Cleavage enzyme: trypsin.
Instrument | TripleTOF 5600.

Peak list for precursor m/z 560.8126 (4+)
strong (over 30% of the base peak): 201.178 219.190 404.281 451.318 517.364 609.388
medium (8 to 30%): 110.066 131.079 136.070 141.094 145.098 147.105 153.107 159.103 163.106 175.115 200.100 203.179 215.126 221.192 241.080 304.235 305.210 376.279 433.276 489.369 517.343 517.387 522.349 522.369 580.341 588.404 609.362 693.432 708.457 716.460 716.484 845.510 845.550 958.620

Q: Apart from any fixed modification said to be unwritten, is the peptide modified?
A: Yes, list an iTRAQ 8-plex tag on the N-terminus and an iTRAQ 8-plex tag on K16.

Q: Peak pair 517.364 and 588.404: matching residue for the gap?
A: With a residue mass of 71.037, alanine (A) matches the gap of 71.040.

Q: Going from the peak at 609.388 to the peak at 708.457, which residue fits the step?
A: The observed gap, 99.069, agrees with the residue mass of valine (V), 99.068.

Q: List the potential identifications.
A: (itraq8)-VIAQEIDNSNGSVSAK(itraq8)
Estimated confidence: very strong, 99%

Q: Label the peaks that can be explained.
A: 305.21 cleaved tag, 404.28 b1, 451.32 y1, 489.37 a2, 517.36 b2, 522.35 y2, 588.40 b3, 609.39 y3, 708.46 y4, 716.46 b4, 845.51 b5

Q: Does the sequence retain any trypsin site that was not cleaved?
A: No.